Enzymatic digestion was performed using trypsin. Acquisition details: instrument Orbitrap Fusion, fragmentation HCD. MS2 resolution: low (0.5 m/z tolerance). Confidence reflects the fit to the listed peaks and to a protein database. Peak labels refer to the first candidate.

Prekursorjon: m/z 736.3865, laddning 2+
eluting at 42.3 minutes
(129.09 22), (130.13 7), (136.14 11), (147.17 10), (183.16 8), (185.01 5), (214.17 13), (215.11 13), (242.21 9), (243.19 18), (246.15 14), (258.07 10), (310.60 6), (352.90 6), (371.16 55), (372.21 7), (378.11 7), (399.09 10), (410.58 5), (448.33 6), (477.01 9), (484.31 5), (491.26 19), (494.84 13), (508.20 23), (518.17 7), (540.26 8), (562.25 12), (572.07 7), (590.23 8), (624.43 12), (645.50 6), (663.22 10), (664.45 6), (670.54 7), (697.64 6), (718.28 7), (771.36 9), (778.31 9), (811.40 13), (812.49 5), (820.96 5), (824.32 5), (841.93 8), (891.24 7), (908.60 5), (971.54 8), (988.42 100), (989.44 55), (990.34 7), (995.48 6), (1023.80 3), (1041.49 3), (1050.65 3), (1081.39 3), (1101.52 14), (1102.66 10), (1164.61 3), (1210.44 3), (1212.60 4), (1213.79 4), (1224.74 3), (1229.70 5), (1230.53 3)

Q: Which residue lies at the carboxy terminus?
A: Lysine (K).

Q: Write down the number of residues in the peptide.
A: The peptide has 13 residues.

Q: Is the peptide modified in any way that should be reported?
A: Nope.

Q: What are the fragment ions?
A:
y1 +K 147.17
y4 +TEA 448.33
y5 +N 562.25
y6 +T 663.22
y7 +D 778.31
y9 +PL 988.42
y9 2+ 494.84
y10 +L 1101.52
y11 +Q 1229.70
b2 +LE 243.19
b3 +Q 371.16
b4 +L 484.31
y1-H2O 129.09
y11-NH3 1212.60
a2 215.11
b3 M+1 372.21
y9 M+1 989.44
y10 M+1 1102.66
y11 M+1 1230.53

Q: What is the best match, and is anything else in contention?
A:
1. LEQLPLDTNTEAK 0.99

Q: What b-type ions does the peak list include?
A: b2, b3 and b4.

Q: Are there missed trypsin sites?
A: Missed sites: 0.